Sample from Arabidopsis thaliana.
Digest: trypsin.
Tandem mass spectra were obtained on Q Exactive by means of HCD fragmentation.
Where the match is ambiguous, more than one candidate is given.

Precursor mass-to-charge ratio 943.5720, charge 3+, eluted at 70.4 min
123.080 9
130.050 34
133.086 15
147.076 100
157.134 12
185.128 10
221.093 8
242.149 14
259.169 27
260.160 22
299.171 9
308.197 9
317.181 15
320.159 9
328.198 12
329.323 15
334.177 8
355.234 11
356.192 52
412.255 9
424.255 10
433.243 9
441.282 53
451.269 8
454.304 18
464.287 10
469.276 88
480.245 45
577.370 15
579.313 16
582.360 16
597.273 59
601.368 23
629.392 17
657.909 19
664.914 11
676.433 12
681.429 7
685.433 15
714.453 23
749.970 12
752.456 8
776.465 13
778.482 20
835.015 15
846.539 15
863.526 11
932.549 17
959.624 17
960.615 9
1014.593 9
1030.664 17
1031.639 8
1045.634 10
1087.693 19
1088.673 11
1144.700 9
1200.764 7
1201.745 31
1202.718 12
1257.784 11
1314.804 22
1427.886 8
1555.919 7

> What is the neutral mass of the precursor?
The m/z less the proton mass (1.00728), all multiplied by 3, is 2827.694 Da.

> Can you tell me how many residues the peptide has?
31 residues in total.

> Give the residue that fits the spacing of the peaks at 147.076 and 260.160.
The two peaks differ by 113.084; this matches leucine or isoleucine (L/I), residue mass 113.084.

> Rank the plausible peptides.
AIGGGLPPIGVIVGLLAGLGAVGALLVYGLQ
Match confidence: 99%

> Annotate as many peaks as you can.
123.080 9 unknown
130.050 34 y1-NH3
133.086 15 unknown
147.076 100 y1
157.134 12 a2
185.128 10 b2
221.093 8 int(YG)
242.149 14 b3
259.169 27 unknown
260.160 22 y2
299.171 9 b4
308.197 9 int(LPP)
317.181 15 y3
320.159 9 int(VYG)
328.198 12 a5
329.323 15 unknown
334.177 8 int(YGL)
355.234 11 int(GLLA)
356.192 52 b5
412.255 9 unknown
424.255 10 unknown
433.243 9 int(LVYG)
441.282 53 a6
451.269 8 b6-H2O
454.304 18 unknown
464.287 10 int(PPIGV)
469.276 88 b6
480.245 45 y4
577.370 15 int(PPIGVI)
579.313 16 y5
582.360 16 unknown
597.273 59 unknown
601.368 23 unknown
629.392 17 unknown
657.909 19 unknown
664.914 11 unknown
676.433 12 unknown
681.429 7 unknown
685.433 15 unknown
714.453 23 unknown
749.970 12 unknown
752.456 8 unknown
776.465 13 b9
778.482 20 unknown
835.015 15 unknown
846.539 15 unknown
863.526 11 unknown
932.549 17 b11
959.624 17 unknown
960.615 9 unknown
1014.593 9 unknown
1030.664 17 unknown
1031.639 8 unknown
1045.634 10 b12
1087.693 19 unknown
1088.673 11 unknown
1144.700 9 b13
1200.764 7 unknown
1201.745 31 unknown
1202.718 12 unknown
1257.784 11 unknown
1314.804 22 b15
1427.886 8 b16
1555.919 7 unknown

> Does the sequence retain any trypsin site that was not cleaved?
No missed cleavages.

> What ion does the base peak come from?
The ion y1 accounts for m/z 147.076: the last residue (Q), charge 1+.

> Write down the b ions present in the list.
b2, b3, b4, b5, b6, b9, b11, b12, b13, b15 and b16.

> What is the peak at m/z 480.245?
The identity of the m/z 480.245 peak is y4: the last 4 residues (YGLQ), charge 1+.